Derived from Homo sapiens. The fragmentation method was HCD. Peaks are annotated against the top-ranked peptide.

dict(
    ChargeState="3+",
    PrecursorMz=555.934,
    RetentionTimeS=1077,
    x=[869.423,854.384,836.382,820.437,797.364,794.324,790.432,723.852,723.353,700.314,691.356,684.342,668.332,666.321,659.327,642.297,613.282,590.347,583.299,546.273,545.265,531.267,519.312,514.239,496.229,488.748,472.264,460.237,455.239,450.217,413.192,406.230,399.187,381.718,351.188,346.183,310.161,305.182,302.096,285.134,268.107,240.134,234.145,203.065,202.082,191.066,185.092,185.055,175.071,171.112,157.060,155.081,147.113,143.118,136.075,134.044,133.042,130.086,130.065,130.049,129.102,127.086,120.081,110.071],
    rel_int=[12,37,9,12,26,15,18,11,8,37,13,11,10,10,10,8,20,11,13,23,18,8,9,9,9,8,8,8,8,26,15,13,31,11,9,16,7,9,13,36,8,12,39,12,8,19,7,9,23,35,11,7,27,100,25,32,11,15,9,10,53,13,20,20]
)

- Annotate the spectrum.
  y1 +K 147.113 | y2 +S 234.145 | y4 +SE 450.217 | y5 +Y 613.282 | y6 +S 700.314 | y7 +P 797.364 | y7++ 399.187 | y8 +G 854.384 | b2 +AV 171.112 | b4 +FH 455.239 | b5 +Q 583.299 | b6 +T 684.342 | b8 +QG 869.423 | y1-H2O 129.102 | y1-NH3 130.086 | y8-H2O 836.382 | a2 143.118 | int. GP-CO 127.086 | int. GP 155.081 | int. PS 185.092 | int. FH 285.134 | int. FHQ 413.192 | int. FHQT 514.239 | Imm-H 110.071 | Imm-F 120.081 | Imm-Y 136.075

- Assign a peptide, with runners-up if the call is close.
  AVFHQTQGPSYSESK
Assignment confidence: 99%

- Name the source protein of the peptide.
  Poliovirus receptor (PVR, P15151), residues 76 to 90.

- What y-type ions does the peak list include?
  y1, y2, y4, y5, y6, y7 and y8.

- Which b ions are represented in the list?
  b2, b4, b5, b6 and b8.